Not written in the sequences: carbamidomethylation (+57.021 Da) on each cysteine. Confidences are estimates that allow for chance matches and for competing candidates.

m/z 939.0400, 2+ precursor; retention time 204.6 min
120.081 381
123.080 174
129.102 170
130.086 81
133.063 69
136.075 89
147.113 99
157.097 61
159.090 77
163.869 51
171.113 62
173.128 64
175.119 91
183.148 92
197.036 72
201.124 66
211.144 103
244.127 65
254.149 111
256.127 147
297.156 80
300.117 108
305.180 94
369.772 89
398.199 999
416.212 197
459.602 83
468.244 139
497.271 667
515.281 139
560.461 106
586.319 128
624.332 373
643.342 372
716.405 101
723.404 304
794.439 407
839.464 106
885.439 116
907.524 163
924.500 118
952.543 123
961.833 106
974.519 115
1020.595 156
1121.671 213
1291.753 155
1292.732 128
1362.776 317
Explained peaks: 147.113 = y1 +K; 305.180 = y3 +SA; 468.244 = y4 +Y; 624.332 = y6 +GV; 723.404 = y7 +V; 794.439 = y8 +A; 907.524 = y9 +L; 1020.595 = y10 +L; 1121.671 = y11 +T; 1291.753 = y13 +GL; 1362.776 = y14 +A; 244.127 = b2 +(carb)-VT; 416.212 = b4 +AT; 515.281 = b5 +V; 586.319 = b6 +A; 643.342 = b7 +G; 129.102 = y1-H2O; 130.086 = y1-NH3; 201.124 = y2-NH3; 297.156 = b3-H2O; 398.199 = b4-H2O; 497.271 = b5-H2O; 839.464 = b9-H2O; 952.543 = b10-H2O; 1292.732 = b14-H2O; 157.097 = internal VG; 171.113 = internal VA; 136.075 = imm(Y)
Peptide call: (carb)-VTATVAGLTLLAVGVYSAK
Confidence: very high, 99%
PTMs: carbamylation on the N-terminus
Theoretical neutral mass: 1876.0670 Da
Explained intensity: 71%
Residues whose order the peaks leave open: V1-T2, A3-T4, G14-V15, S17-A18

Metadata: The sample was obtained from Homo sapiens. The sample: run type: fraction series; strain: HEK293; material: cells; dose: 1 mg peptide; fraction: 04. The protease used was trypsin. Fragmentation: HCD.